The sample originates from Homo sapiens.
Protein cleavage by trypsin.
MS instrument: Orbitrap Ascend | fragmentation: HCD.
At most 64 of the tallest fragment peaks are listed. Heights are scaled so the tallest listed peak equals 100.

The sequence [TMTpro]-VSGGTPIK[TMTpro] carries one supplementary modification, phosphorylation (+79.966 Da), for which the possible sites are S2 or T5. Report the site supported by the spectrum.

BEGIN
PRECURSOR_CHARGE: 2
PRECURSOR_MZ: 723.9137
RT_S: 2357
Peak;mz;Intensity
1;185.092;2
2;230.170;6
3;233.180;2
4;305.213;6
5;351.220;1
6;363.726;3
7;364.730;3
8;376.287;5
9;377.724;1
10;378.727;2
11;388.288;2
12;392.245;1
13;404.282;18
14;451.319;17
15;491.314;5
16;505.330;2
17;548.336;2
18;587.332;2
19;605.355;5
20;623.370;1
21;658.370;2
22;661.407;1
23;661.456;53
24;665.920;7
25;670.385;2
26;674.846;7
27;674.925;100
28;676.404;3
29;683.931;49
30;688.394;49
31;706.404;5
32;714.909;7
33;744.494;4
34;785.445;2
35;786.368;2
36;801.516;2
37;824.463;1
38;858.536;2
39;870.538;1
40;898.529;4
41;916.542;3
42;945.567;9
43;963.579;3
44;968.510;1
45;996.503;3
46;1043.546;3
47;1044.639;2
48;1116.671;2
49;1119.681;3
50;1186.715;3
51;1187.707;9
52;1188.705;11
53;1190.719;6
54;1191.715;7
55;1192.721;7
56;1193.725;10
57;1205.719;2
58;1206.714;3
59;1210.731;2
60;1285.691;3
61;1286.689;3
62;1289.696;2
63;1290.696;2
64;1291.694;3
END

So it is T5: [TMTpro]-VSGGT[Phospho]PIK[TMTpro]. When tested against b2+ at 491.314, b3+ at 548.336 and b4+ at 605.355, the placement at T5 holds and the placement at S2 does not.

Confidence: confident
Fragment matches: 674.925 [p-H3PO4++]; 661.456 [y3+]; 688.394 [b5-H3PO4+]; 404.282 [b1+]; 451.319 [y1+]; 945.567 [y7-H3PO4+]; 714.909 [p-H2O++]; 305.213 [tag ion]; 376.287 [a1+]; 491.314 [b2+]; 605.355 [b4+]; 744.494 [y4-H3PO4+]; 898.529 [b7-H3PO4+]; 996.503 [b7+]; 1043.546 [y7+]; 801.516 [y5-H3PO4+]; 548.336 [b3+]; 785.445 [b6-H3PO4+]; 786.368 [b5+]; 858.536 [y6-H3PO4+]; 968.510 [a7+]; 824.463 [y4-H2O+]